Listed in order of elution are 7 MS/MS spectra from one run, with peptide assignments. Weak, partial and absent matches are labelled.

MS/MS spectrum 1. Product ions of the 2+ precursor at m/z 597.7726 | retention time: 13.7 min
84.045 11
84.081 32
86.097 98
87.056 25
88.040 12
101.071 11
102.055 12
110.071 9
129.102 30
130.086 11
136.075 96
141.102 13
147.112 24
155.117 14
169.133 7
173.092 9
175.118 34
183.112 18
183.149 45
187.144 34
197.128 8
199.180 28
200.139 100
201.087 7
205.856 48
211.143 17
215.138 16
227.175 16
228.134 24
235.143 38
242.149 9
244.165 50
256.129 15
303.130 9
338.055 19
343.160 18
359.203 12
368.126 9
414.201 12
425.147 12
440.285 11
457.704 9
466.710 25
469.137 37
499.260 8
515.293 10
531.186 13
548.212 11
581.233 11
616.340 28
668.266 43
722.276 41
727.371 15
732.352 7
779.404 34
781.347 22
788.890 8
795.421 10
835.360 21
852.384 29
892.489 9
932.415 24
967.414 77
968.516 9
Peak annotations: 84.045 (Imm-E-H2O); 86.097 (Imm-L/I); 87.056 (a1); 88.040 (Imm-D); 102.055 (Imm-E); 175.118 (y1); 200.139 (a2); 228.134 (b2); 343.160 (b3); 414.201 (b4); 581.233 (y5); 668.266 (y6); 781.347 (y7); 835.360 (y8-NH3); 852.384 (y8); 967.414 (y9)
Sequence: NIDALSGM(diox)EGR
Certainty: 85%
Competing matches: none
Calculated mass: 1193.5347 Da
Species: Mus musculus

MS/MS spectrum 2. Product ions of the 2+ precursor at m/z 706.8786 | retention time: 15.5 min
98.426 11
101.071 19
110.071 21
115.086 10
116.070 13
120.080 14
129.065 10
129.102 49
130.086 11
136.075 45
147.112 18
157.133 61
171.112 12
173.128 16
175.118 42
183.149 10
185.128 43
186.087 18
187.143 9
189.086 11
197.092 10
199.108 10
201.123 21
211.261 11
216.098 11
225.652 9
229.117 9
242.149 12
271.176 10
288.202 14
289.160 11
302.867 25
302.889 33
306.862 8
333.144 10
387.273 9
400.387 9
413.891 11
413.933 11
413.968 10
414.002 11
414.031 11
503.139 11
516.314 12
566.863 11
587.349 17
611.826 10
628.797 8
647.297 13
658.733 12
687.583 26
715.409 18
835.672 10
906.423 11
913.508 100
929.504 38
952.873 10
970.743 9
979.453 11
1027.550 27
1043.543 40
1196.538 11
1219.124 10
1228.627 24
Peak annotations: 101.071 (Imm-Q); 157.133 (a2); 175.118 (y1); 185.128 (b2); 242.149 (b3); 271.176 (y2-NH3); 288.202 (y2); 387.273 (y3); 516.314 (y4); 587.349 (y5); 715.409 (y6); 929.504 (y8); 1043.543 (y9); 1228.627 (y11)
Sequence: ALGQNP(ox)TQAEVLR
Certainty: 70%
Competing matches: none

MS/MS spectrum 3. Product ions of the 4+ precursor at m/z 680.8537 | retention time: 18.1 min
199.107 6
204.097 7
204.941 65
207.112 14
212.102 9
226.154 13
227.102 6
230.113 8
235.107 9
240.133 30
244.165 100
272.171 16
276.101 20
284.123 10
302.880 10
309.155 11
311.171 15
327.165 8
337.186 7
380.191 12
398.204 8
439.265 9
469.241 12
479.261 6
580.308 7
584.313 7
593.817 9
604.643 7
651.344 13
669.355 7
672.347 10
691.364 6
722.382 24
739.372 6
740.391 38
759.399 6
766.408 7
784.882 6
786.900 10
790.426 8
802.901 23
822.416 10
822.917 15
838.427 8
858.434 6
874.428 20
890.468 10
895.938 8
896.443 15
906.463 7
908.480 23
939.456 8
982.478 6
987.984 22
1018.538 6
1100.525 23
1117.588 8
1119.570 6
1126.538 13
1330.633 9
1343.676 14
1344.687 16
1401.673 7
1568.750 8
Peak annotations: 212.102 (internal AAS-H2O); 226.154 (y2-H2O); 230.113 (internal AAS); 240.133 (internal PAA); 244.165 (y2); 284.123 (b3-H2O); 311.171 (internal PAAA); 327.165 (internal PAAS); 337.186 (internal APAP); 398.204 (internal PAASA); 469.241 (internal PAASAA); 479.261 (internal PAAAPA); 580.308 (b6-H2O); 604.643 (y18^3); 651.344 (b7-H2O); 669.355 (b7); 672.347 (y12^2); 722.382 (b8-H2O); 740.391 (b8); 786.900 (y15^2); 822.416 (y16^2); 822.917 (y16^2 isotope); 858.434 (b27^3); 890.468 (b10-H2O); 906.463 (y18^2); 908.480 (b10); 1117.588 (y10); 1343.676 (y12); 1344.687 (y12 isotope)
Sequence: ETAKPAAAPAPAASAAPEPLKDSAFDPK isolated at M+1
Certainty: 90%
Competing matches: none
Calculated mass: 2718.3865 Da
Species: Mus musculus

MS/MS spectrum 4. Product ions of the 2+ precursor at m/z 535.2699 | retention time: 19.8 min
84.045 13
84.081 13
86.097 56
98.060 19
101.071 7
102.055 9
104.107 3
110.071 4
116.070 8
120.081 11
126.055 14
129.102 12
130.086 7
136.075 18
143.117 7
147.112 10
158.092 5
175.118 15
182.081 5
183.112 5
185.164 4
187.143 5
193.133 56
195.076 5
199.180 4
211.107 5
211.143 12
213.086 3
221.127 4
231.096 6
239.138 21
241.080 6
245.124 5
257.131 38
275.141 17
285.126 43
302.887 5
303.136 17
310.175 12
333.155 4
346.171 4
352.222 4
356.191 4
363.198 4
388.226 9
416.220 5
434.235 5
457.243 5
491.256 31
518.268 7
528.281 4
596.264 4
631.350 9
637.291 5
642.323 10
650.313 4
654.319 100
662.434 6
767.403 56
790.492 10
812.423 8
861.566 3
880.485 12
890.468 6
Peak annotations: 84.045 (Imm-E-H2O); 84.081 (Imm-K-NH3); 86.097 (Imm-L/I); 102.055 (Imm-E); 120.081 (Imm-F); 129.102 (y1-H2O); 130.086 (y1-NH3); 136.075 (Imm-Y); 147.112 (y1); 275.141 (a2); 285.126 (b2-H2O); 303.136 (b2); 388.226 (a3); 416.220 (b3); 491.256 (y4); 637.291 (y5-NH3); 650.313 (b5); 654.319 (y5); 767.403 (y6)
Sequence: (+26)-EFIYAC(cam)LK
Certainty: 75%
Competing matches: none

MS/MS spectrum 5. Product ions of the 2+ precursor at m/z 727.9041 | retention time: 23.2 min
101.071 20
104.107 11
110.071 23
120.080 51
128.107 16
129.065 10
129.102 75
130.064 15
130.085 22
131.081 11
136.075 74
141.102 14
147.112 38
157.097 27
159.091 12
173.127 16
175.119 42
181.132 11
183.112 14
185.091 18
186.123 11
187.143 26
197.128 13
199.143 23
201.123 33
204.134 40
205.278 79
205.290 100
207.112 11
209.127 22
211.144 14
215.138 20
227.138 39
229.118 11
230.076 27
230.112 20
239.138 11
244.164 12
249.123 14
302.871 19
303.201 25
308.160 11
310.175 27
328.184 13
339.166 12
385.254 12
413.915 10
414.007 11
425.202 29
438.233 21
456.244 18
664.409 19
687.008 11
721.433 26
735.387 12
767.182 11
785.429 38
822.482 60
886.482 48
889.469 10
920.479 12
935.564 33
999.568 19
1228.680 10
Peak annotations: 101.071 (Imm-Q); 128.107 (a1); 175.119 (y1); 199.143 (a2); 209.127 (b2-H2O); 227.138 (b2); 310.175 (b3-H2O); 328.184 (b3); 385.254 (y3); 438.233 (b4-H2O); 456.244 (b4); 664.409 (y6-CH4SO); 721.433 (y7-CH4SO); 785.429 (y7); 822.482 (y8-CH4SO); 886.482 (y8); 935.564 (y9-CH4SO); 999.568 (y9); 1228.680 (y11)
Sequence: (ac)-LATQLTGPVM(ox)PIR
Certainty: 80%
Competing matches: none

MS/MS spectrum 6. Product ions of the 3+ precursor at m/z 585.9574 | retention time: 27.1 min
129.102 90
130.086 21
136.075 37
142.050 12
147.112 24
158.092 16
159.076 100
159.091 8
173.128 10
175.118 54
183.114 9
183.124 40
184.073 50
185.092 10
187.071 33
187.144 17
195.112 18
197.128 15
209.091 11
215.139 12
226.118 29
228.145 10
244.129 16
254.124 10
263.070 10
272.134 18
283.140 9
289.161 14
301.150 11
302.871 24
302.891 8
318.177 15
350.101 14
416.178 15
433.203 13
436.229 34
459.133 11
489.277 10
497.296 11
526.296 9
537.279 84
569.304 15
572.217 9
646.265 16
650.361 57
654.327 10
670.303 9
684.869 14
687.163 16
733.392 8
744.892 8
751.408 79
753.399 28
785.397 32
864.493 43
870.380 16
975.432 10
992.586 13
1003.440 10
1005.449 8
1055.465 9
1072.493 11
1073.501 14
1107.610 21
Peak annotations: 158.092 (y1-NH3); 159.076 (a2); 175.118 (y1); 187.071 (b2); 187.144 (internal LT-CO); 197.128 (internal LT-H2O); 215.139 (internal LT); 244.129 (internal DK); 263.070 (internal DM(ox)); 272.134 (y2-NH3); 289.161 (y2); 350.101 (internal SDM(ox)); 436.229 (y3); 537.279 (y4); 650.361 (y5); 733.392 (y6-H2O); 751.408 (y6); 753.399 (y13-CH4SO^2); 785.397 (y13^2); 864.493 (y7); 992.586 (y8); 1005.449 (b9); 1107.610 (y9)
Sequence: N(deam)ASDM(ox)IDKLTLTFNR
Certainty: 95%
Competing matches: none
Calculated mass: 1754.8509 Da
Species: Mus musculus

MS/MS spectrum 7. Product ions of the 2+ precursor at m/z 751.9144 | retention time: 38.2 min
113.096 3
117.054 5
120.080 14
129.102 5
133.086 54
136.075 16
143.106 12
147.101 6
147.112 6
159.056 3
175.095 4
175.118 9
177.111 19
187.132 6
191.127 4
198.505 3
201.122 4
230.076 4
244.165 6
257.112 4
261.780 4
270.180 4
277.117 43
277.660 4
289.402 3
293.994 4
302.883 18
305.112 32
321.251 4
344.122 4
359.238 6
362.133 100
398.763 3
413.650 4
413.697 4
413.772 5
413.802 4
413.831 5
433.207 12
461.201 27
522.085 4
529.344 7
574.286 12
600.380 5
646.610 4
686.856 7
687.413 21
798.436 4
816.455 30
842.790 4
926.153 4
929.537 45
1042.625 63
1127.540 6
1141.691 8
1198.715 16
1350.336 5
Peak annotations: 136.075 (Imm-Y); 175.118 (y1); 270.180 (internal GVL); 277.117 (a2); 305.112 (b2); 344.122 (b3-H2O); 359.238 (y3); 362.133 (b3); 433.207 (a4); 461.201 (b4); 529.344 (y5); 574.286 (b5); 600.380 (y6); 687.413 (y7); 816.455 (y8); 929.537 (y9); 1042.625 (y10); 1141.691 (y11); 1198.715 (y12)
Sequence: (+26)-DYGVLLESAGIALR
Certainty: 80%
Competing matches: none

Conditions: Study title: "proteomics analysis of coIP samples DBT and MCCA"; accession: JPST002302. This sample is of Mus musculus origin. Digest: trypsin. Data were collected with HCD fragmentation on Q Exactive.